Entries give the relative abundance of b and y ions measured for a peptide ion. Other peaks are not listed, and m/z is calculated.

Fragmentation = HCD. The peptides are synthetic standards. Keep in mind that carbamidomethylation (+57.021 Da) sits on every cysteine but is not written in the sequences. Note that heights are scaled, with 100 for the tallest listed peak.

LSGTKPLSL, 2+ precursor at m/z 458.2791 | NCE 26
132.102 16 "y1" | 201.123 43 "b2" | 219.134 19 "y2" | 258.145 1 "b3" | 292.674 1 "b6(2+)" |
332.218 1 "y3" | 349.216 1 "b7(2+)" | 358.221 1 "y7(2+)" | 359.193 2 "b4" | 392.732 5 "b8(2+)" |
401.737 1 "y8(2+)" | 429.271 25 "y4" | 487.287 2 "b5" | 557.366 8 "y5" | 584.340 11 "b6" |
658.413 6 "y6" | 697.424 22 "b7" | 715.435 90 "y7" | 784.456 29 "b8" | 802.467 100 "y8"

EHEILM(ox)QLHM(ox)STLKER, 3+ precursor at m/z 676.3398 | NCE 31
175.119 47 "y1" | 267.109 100 "b2" | 396.151 52 "b3" | 565.803 11 "y9(2+)" | 622.320 12 "b5" |
703.350 29 "y11(2+)" | 733.420 39 "y6" | 759.892 53 "y12(2+)" | 816.434 86 "y13(2+)" | 880.456 35 "y7" |
880.955 60 "y14(2+)" | 1017.515 15 "y8"

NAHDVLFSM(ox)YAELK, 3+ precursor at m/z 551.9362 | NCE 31
147.113 26 "y1" | 260.197 39 "y2" | 312.174 2 "y5(2+)" | 323.146 9 "b3" | 385.691 3 "y6(2+)" |
389.239 14 "y3" | 429.207 5 "y7(2+)" | 438.173 36 "b4" | 442.717 3 "b8(2+)" | 460.277 32 "y4" |
502.742 3 "y8(2+)" | 537.242 80 "b5" | 623.340 76 "y5" | 650.326 100 "b6" | 754.348 4 "b13(2+)" |
770.375 24 "y6" | 770.379 24 "y13(2+)" | 797.394 25 "b7" | 857.407 63 "y7" | 884.426 4 "b8" |
1004.476 11 "y8" | 1031.462 4 "b9"

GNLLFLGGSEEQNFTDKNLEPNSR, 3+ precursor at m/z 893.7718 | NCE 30
172.072 72 "b2" | 175.119 22 "y1" | 262.151 10 "y2" | 285.156 100 "b3" | 398.240 18 "b4" |
473.247 90 "y4" | 602.289 25 "y5" | 715.373 14 "y6" | 781.882 7 "y13(2+)" | 829.416 22 "y7" |
846.403 7 "y14(2+)" | 910.924 7 "y15(2+)" | 954.440 8 "y16(2+)" | 957.511 21 "y8" | 982.951 10 "y17(2+)" |
1011.462 45 "y18(2+)" | 1068.004 20 "y19(2+)" | 1072.538 8 "y9" | 1141.538 10 "y20(2+)" | 1173.586 17 "y10" |
1320.654 14 "y11" | 1434.697 14 "y12"

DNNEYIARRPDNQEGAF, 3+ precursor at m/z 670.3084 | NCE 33
166.086 100 "y1" | 230.077 12 "b2" | 237.123 15 "y2" | 294.145 3 "y3" | 344.120 2 "b3" |
473.163 3 "b4" | 615.305 7 "b10(2+)" | 672.818 31 "b11(2+)" | 687.350 5 "y12(2+)" | 729.840 9 "b12(2+)" |
768.881 10 "y13(2+)" | 793.869 10 "b13(2+)" | 833.403 8 "y14(2+)" | 858.390 19 "b14(2+)" | 886.901 48 "b15(2+)" |
890.424 15 "y15(2+)" | 922.420 27 "b16(2+)"

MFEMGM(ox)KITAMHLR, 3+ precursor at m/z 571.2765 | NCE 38
175.119 51 "y1" | 213.135 3 "y3(2+)" | 279.116 18 "b2" | 288.203 12 "y2" | 314.173 4 "y5(2+)" |
408.159 9 "b3" | 425.262 19 "y3" | 485.287 9 "y8(2+)" | 556.302 23 "y4" | 587.315 10 "y10(2+)" |
627.340 32 "y5" | 652.835 7 "y11(2+)" | 717.357 10 "y12(2+)" | 728.387 100 "y6" | 790.891 7 "y13(2+)" |
841.471 51 "y7" | 969.566 21 "y8" | 1173.623 4 "y10"

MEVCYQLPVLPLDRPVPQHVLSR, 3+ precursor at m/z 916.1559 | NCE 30
175.119 2 "y1" | 261.090 22 "b2" | 360.159 8 "b3" | 520.189 5 "b4" | 594.852 9 "y10(2+)" |
683.253 2 "b5" | 757.434 12 "y13(2+)" | 811.311 2 "b6" | 813.976 4 "y14(2+)" | 836.474 2 "y7" |
863.510 3 "y15(2+)" | 912.036 100 "y16(2+)" | 924.395 4 "b7" | 968.578 29 "y17(2+)" | 1032.595 23 "y9" |
1032.607 23 "y18(2+)" | 1114.139 17 "y19(2+)" | 1188.696 2 "y10" | 1194.154 12 "y20(2+)" | 1243.689 5 "y21(2+)"